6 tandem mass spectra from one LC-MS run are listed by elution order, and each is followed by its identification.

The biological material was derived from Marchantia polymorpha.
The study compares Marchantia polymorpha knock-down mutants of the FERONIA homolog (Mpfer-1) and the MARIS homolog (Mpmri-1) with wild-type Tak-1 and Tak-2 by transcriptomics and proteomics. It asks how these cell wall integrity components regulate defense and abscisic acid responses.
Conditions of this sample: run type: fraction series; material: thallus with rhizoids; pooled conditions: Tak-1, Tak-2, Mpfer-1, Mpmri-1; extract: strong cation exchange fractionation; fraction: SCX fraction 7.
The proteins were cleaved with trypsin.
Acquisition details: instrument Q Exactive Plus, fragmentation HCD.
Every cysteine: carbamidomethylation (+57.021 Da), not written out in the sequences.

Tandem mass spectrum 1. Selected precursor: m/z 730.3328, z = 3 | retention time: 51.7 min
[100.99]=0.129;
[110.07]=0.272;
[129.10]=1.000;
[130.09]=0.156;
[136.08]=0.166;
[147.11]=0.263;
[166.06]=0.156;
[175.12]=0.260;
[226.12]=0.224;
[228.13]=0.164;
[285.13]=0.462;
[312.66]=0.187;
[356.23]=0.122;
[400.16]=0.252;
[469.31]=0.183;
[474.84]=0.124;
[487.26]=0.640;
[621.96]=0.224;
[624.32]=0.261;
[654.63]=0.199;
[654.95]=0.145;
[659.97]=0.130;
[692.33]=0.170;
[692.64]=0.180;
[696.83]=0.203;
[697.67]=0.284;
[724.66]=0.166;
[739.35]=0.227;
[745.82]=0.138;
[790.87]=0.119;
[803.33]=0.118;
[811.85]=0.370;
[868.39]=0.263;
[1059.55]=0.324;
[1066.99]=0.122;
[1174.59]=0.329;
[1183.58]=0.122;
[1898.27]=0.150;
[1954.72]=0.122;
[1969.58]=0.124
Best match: LNKLDDNS(ph)DELLDHPSQR
Posterior probability: 90%
Formula: C87H142N27O37P | Mass error: -1.5 ppm | Protein match: Myb-like domain-containing protein (AXG93_1163s1120, A0A176VWE5)
Peak labels: 487.26 -> y4 | 811.85 -> y14-98^2+ | 697.67 -> prec-98^3+ | 110.07 -> imm(H) | 868.39 -> y15-98^2+ | 624.32 -> y5 | 175.12 -> y1 | 739.35 -> y6 | 696.83 -> y12-98^2+ | 312.66 -> y5^2+ | 469.31 -> b4 | 724.66 -> prec-17^3+ | 228.13 -> b2 | 745.82 -> y12^2+ | 356.23 -> b3 | 803.33 -> y13^2+

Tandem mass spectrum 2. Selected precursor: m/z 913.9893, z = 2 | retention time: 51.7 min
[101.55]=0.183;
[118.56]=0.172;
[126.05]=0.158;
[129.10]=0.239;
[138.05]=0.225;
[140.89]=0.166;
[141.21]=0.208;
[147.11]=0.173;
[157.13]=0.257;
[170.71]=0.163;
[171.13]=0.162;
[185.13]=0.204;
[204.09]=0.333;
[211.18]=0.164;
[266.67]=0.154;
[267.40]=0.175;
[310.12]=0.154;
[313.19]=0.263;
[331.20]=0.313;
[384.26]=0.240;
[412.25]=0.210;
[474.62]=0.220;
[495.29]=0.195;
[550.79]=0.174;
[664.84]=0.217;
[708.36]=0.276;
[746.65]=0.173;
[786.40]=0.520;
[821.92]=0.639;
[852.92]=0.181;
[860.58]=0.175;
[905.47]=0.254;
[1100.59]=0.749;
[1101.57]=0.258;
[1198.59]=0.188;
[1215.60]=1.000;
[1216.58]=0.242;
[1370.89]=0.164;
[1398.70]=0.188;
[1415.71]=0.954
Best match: AIAGVSLN(deam)GTNNQVRPSK
Posterior probability: 95%
Formula: C76H131N25O27 | Mass error: -0.3 ppm | Protein match: OTU domain-containing protein (AXG93_2318s1250, A0A176VN84)
Peak labels: 1215.60 -> y11 | 1415.71 -> y13 | 821.92 -> y16^2+ | 786.40 -> y15^2+ | 331.20 -> y3 | 708.36 -> y13^2+ | 313.19 -> b4 | 157.13 -> a2 | 905.47 -> prec-17^2+ | 384.26 -> a5 | 129.10 -> y1-18 | 664.84 -> y12^2+ | 412.25 -> b5 | 185.13 -> b2 | 1398.70 -> y13-17 | 550.79 -> y10^2+ | 147.11 -> y1

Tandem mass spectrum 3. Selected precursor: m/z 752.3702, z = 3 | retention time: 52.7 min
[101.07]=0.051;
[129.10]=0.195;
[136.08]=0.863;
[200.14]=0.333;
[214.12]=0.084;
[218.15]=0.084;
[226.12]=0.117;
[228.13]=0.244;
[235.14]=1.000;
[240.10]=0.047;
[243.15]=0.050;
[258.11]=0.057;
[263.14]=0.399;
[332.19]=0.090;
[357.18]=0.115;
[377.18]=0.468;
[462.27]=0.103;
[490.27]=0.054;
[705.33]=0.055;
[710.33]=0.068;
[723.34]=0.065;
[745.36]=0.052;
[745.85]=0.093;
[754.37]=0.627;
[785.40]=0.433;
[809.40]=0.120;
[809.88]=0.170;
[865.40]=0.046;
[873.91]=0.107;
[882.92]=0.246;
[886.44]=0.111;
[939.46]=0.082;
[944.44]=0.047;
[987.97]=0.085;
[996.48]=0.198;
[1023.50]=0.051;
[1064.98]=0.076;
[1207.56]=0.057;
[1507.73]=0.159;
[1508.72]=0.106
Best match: YVNIEQPQSTAHTPPCVNKA at M+1
Posterior probability: 90%
Formula: C97H152N28O32S | Protein match: FAD dependent oxidoreductase domain-containing protein (AXG93_4343s1310, A0A176VU83)
Peak labels: 235.14 -> a2 | 136.08 -> imm(Y) | 754.37 -> y14^2+ | 377.18 -> b3 | 785.40 -> y7 | 263.14 -> b2 | 200.14 -> y2-18 | 882.92 -> y16^2+ | 228.13 -> NI internal | 996.48 -> y18^2+ | 809.88 -> y15-17^2+ | 1507.73 -> y14 | 226.12 -> QP internal | 357.18 -> NIE internal | 886.44 -> y8 | 873.91 -> y16-18^2+ | 462.27 -> a4 | 745.85 -> y14-17^2+ | 332.19 -> y3 | 987.97 -> y18-17^2+ | 214.12 -> VN internal | 218.15 -> y2 | 939.46 -> y17^2+ | 258.11 -> EQ internal | 490.27 -> b4 | 745.36 -> y14-18^2+ | 1023.50 -> y9 | 101.07 -> imm(Q) | 243.15 -> NK internal | 240.10 -> EQ-18 internal

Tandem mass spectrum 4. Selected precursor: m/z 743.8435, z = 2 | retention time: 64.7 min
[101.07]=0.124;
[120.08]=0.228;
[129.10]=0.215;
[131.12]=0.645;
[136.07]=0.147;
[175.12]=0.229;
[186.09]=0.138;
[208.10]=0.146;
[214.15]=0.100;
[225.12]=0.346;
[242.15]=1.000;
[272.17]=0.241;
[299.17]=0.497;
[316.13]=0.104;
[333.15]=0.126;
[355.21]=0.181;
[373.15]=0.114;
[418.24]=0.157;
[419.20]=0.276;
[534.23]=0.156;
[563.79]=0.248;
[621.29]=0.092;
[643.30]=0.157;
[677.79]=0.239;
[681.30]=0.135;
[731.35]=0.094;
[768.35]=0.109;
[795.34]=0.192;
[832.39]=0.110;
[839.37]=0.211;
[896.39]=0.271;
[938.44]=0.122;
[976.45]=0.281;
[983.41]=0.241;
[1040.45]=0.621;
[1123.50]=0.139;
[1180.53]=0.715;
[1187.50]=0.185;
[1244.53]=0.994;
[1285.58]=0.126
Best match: IQGFGSTNFDM(ox)PR at M+1
Posterior probability: 99%
Formula: C64H96N18O21S | Protein match: VHS domain-containing protein (AXG93_3005s1230, A0A176WLE0)
Peak labels: 242.15 -> b2 | 1244.53 -> y11 | 1180.53 -> y11-64 | 1040.45 -> y9 | 299.17 -> b3 | 225.12 -> b2-17 | 976.45 -> y9-64 | 419.20 -> y3 | 896.39 -> y7 | 983.41 -> y8 | 272.17 -> y2 | 677.79 -> y12-18^2+ | 175.12 -> y1 | 120.08 -> imm(F) | 795.34 -> y6 | 1187.50 -> y10 | 355.21 -> y3-64 | 534.23 -> y4 | 186.09 -> QG internal | 681.30 -> y5 | 333.15 -> QGF internal | 101.07 -> imm(Q) | 832.39 -> y7-64 | 214.15 -> a2

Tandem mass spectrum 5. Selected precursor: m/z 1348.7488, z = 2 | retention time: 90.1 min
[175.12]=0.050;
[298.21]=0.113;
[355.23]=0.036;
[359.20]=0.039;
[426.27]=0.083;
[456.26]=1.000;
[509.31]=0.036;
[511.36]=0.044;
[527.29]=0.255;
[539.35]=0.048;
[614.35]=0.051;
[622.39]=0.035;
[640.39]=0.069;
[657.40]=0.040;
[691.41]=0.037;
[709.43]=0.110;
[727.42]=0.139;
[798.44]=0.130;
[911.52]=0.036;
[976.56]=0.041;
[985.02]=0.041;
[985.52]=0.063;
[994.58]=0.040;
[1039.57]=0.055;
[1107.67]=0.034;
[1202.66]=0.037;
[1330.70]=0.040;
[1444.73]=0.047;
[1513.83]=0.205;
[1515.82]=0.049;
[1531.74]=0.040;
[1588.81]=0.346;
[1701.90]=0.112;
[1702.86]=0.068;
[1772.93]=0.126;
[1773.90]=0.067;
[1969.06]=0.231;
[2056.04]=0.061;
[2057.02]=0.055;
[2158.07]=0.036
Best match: LLALGATSPVAIGSNQYQIASLAPPSR at M+1
Posterior probability: 99%
Formula: C120H199N33O37 | Protein match: Galactose oxidase-like Early set domain-containing protein (AXG93_4804s1150, A0A176VMA7)
Peak labels: 456.26 -> y4 | 1588.81 -> y15 | 527.29 -> y5 | 1969.06 -> b20 | 727.42 -> y7 | 798.44 -> y8 | 1772.93 -> y17 | 298.21 -> b3 | 1701.90 -> y16 | 709.43 -> b8-18 | 640.39 -> y6 | 985.52 -> y19^2+ M+1 | 1039.57 -> y10 | 175.12 -> y1 | 539.35 -> b6 | 1444.73 -> y13 | 511.36 -> a6 | 985.02 -> y19^2+ | 1330.70 -> y12 | 994.58 -> b11 | 359.20 -> y3 | 1202.66 -> y11 | 911.52 -> y9 | 355.23 -> LALG internal | 622.39 -> b7-18 | 1107.67 -> b12

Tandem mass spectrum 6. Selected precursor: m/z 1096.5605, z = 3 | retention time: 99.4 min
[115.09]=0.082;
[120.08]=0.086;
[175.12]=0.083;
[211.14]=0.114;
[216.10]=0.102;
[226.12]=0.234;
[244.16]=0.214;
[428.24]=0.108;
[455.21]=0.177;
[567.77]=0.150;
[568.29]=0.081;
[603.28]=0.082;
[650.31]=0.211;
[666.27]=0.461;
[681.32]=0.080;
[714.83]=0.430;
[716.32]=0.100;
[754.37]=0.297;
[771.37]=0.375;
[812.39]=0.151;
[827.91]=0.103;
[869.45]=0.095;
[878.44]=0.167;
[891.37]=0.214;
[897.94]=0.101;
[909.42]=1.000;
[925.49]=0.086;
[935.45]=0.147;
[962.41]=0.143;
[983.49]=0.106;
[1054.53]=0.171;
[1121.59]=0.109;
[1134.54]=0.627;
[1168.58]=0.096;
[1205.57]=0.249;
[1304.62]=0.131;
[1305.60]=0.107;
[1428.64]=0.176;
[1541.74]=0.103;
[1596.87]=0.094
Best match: LPIEDPFLENMELLTGGIVAPQPPPGDSDPK at M+1
Posterior probability: 85%
Alternative assignments: PLIEDPFLENMELLTGGIVAPQPPPGDSDPK at M+1, 5%
Formula: C148H232N34O48S | Protein match: SWI/SNF complex subunit SWI3D (AXG93_3986s1110, A0A176VTG7)
Peak labels for the leading candidate: 909.42 -> y9 | 1134.54 -> y11 | 1205.57 -> y12 | 226.12 -> PQ internal | 244.16 -> y2 | 455.21 -> y9^2+ | 1428.64 -> b12 | 1054.53 -> b9 | 567.77 -> y11^2+ | 1304.62 -> y13 | 211.14 -> b2 | 1541.74 -> b13 | 216.10 -> TGG internal | 1168.58 -> b10 | 120.08 -> imm(F) | 925.49 -> b8 | 603.28 -> y12^2+ | 568.29 -> b5